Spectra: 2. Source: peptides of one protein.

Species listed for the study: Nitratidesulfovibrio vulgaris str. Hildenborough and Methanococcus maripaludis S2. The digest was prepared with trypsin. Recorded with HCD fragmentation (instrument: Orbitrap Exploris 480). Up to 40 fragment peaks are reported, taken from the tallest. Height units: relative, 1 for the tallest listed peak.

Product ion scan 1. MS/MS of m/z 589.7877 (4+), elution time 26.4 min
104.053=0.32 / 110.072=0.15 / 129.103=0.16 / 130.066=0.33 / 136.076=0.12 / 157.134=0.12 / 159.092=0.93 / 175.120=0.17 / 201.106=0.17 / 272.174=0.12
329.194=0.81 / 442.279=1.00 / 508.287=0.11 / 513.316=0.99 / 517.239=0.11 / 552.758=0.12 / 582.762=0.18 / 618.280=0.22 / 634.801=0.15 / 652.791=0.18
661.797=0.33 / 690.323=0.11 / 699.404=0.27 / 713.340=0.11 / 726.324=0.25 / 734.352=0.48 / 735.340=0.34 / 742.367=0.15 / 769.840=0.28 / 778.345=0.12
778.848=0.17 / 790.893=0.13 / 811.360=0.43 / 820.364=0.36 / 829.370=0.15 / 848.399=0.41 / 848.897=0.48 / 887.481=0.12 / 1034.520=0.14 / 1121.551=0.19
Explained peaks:
* 175.120 = y1 +R
* 272.174 = y2 +P
* 329.194 = y3 +G
* 442.279 = y4 +L
* 513.316 = y5 +A
* 699.404 = y6 +W
* 887.481 = y8 +ST
* 742.367 = y20^3
* 582.762 = b10^2
* 618.280 = b11^2 +A
* 661.797 = b12^2 +S
* 735.340 = b13^2 +F
* 778.848 = b14^2 +S
* 829.370 = b15^2 +T
* 652.791 = b12-18^2
* 726.324 = b13-18^2
* 769.840 = b14-18^2
* 820.364 = b15-18^2
* 104.053 = M immonium
* 110.072 = H immonium
* 159.092 = W immonium
Putative IDs:
1. MSAPPREEEHASFSTWALGPR, 0.99

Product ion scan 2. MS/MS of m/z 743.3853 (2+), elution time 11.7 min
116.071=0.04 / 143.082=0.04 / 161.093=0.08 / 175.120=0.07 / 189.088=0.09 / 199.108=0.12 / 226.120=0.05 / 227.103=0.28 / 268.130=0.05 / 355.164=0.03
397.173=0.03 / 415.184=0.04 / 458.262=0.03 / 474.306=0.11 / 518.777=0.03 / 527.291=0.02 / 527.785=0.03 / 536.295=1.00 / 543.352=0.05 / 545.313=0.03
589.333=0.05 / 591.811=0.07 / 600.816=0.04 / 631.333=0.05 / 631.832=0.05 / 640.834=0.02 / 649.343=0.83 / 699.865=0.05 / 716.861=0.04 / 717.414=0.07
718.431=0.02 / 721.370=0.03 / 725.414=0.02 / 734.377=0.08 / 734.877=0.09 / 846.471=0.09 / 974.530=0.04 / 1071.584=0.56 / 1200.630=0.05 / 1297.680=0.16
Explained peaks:
* 175.120 = y1 +R
* 474.306 = y4 +SVL
* 589.333 = y5 +D
* 846.471 = y7 +EK
* 974.530 = y8 +Q
* 1071.584 = y9 +P
* 536.295 = y9^2
* 1200.630 = y10 +E
* 600.816 = y10^2
* 1297.680 = y11 +P
* 649.343 = y11^2
* 699.865 = y12^2 +T
* 189.088 = b2 +ST
* 415.184 = b4 +PE
* 527.291 = y9-18^2
* 527.785 = y9-17^2
* 591.811 = y10-18^2
* 640.834 = y11-17^2
* 268.130 = b3-18
* 397.173 = b4-18
* 161.093 = a2
* 734.377 = precursor-18^2
* 734.877 = precursor-17^2
* 199.108 = internal TP
* 226.120 = internal PQ
* 227.103 = internal PE
* 355.164 = internal EPQ
Putative IDs:
1. STPEPQEKDSVLR, 0.99

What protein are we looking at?
DUF4139 domain-containing protein (DVU_0631, Q72EE7, Nitratidesulfovibrio vulgaris).

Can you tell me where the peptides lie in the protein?
MSAPPREEEHASFSTWALGPR (314-334), STPEPQEKDSVLR (478-490).

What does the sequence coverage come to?
The protein has 521 residues and they cover 34 of them (7%).